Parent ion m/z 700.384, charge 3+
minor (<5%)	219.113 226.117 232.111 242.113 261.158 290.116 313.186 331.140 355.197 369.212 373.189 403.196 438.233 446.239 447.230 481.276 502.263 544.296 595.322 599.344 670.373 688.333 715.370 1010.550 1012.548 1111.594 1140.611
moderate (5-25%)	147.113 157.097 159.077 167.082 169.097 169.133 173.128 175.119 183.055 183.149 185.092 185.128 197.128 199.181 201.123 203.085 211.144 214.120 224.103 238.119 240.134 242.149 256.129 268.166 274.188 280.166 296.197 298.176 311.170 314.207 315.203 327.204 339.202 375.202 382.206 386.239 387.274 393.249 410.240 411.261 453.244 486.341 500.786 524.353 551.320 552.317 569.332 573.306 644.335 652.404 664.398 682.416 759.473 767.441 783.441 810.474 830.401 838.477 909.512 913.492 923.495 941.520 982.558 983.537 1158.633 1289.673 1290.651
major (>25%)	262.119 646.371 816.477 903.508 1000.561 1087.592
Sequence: ASPLSLLQMASPSGLC[Carbamidomethyl]VLVR (confidence 99%)
PTMs: carbamidomethylation on C16
Elemental formula: C91H159N25O27S2
Explained intensity: 61%
Bonds covered: 16 of 19
Source protein: Exonuclease 3'-5' domain-containing protein 2 (EXD2, Q9NVH0)
Order not fixed by the main ion series: A1-S2, S5-L6, G14-L15
Ion assignments: 157.10: int(SP-CO), 159.08: b2, 167.08: int(SP-H2O), 173.13: int(LS-CO), 175.12: y1, 183.15: int(PL-CO), 185.09: int(SP), 201.12: int(LS), 203.09: int(MA), 211.14: int(PL), 224.10: int(PSG-H2O), 238.12: b3-H2O, 242.11: int(PSG), 242.15: int(LQ), 256.13: b3, 274.19: y2, 280.17: int(SPL-H2O), 290.12: int(MAS), 296.20: int(LSL-H2O), 298.18: int(SPL), 314.21: int(LSL), 355.20: int(PSGL), 369.21: b4, 373.19: int(LQM), 387.27: y3, 411.26: int(PLSL), 438.23: b5-H2O, 486.34: y4, 500.79: y9 2+, 544.30: y10 2+, 551.32: b6-H2O, 569.33: b6, 646.37: y5, 652.40: int(PLSLLQ), 664.40: b7-H2O, 682.42: b7, 810.47: b8, 816.48: y7, 903.51: y8, 923.50: b9-H2O, 941.52: b9, 982.56: y9-H2O, 983.54: y9-NH3, 1000.56: y9, 1012.55: b10, 1087.59: y10, 1140.61: y11-H2O, 1158.63: y11, 1289.67: y12

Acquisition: The sample material stems from Homo sapiens. Sample details: material: cell line; strain: JHOS4. Cleaved with trypsin. Ions fragmented via HCD.